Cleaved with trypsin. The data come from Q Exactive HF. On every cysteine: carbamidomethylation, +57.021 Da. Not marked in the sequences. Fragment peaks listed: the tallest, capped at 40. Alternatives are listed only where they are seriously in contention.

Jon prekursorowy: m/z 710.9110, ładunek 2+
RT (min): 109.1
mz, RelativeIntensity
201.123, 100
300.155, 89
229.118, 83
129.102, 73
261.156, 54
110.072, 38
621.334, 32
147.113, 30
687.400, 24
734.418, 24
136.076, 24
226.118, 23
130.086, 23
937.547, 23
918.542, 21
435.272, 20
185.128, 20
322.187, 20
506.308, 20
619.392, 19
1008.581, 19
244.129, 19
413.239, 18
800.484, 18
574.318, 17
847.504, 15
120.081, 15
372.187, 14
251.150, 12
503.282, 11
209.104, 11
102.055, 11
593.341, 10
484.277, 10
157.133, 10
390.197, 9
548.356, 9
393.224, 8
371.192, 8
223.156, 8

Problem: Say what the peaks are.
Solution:
y1: 147.113
y2: 261.156
y3: 390.197
y4: 503.282
y5: 574.318
y6: 687.400
y7: 800.484
y8: 937.547
y9: 1008.581
b2: 229.118
b3: 300.155
b4: 413.239
b5: 484.277
b6: 621.334
b7: 734.418
b8: 847.504
b9: 918.542
y1-H2O: 129.102
y1-NH3: 130.086
y2-NH3: 244.129
y3-H2O: 372.187
a2: 201.123
a6: 593.341
int(IA-CO): 157.133
int(IA): 185.128
int(AH): 209.104
int(HI-CO): 223.156
int(HI): 251.150
int(LAH): 322.187
int(ALAH): 393.224
int(LAHI): 435.272
immonium E: 102.055
immonium H: 110.072

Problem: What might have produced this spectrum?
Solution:
1) DIALAHILALENK: 99%

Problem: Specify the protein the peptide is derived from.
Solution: NAD-dependent epimerase/dehydratase domain-containing protein (LOC100806281, A0A0R4J4L1), residues 228 to 240; number of other genes with the same peptide: 4.